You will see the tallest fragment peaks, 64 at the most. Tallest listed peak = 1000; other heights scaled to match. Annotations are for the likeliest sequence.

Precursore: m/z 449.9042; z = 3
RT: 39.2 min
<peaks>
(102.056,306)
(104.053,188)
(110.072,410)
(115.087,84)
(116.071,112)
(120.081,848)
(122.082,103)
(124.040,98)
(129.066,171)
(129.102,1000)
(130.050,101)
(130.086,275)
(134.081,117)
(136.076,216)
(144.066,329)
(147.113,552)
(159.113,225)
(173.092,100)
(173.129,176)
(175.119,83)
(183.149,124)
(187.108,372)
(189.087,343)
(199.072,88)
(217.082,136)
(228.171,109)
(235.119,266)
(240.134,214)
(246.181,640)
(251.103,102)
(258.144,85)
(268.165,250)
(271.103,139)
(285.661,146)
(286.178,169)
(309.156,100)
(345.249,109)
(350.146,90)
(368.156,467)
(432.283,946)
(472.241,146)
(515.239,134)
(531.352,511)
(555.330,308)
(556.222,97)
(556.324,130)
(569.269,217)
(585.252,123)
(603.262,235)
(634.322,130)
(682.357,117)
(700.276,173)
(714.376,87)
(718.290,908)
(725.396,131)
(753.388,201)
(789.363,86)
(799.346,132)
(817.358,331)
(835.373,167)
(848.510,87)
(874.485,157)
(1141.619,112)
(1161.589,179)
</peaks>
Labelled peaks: y1 = 147.113 | y2 = 246.181 | y3 = 345.249 | y3++ = 173.129 | y4 = 432.283 | y5 = 531.352 | y8 = 874.485 | b2 = 217.082 | b5 = 603.262 | b6 = 718.290 | b7 = 817.358 | y1-H2O = 129.102 | y1-NH3 = 130.086 | y2-H2O = 228.171 | b2-H2O = 199.072 | b5-H2O = 585.252 | b6-H2O = 700.276 | b7-H2O = 799.346 | a2 = 189.087 | a7 = 789.363 | internal VVS-H2O = 268.165 | internal VVS = 286.178 | internal KEDV = 472.241 | E immonium = 102.056
ID: DTEKEDVVSVVK
Probability: 99%
Alternative assignments: nothing close
Modifications: none
Monoisotopic mass: 1346.6929 Da
Cleavages seen: 9 of 11
Species: Homo sapiens
Order taken from the database: D1-T2, E3-K4

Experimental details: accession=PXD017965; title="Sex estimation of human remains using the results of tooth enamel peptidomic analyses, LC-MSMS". Organism of origin: Homo sapiens. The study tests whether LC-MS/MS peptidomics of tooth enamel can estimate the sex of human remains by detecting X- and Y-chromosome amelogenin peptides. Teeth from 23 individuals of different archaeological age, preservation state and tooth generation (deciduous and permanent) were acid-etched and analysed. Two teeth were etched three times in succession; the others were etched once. Sample details: material: tooth enamel (archaeological remains). Sample preparation did not include digestion with a protease. Spectra from Q Exactive.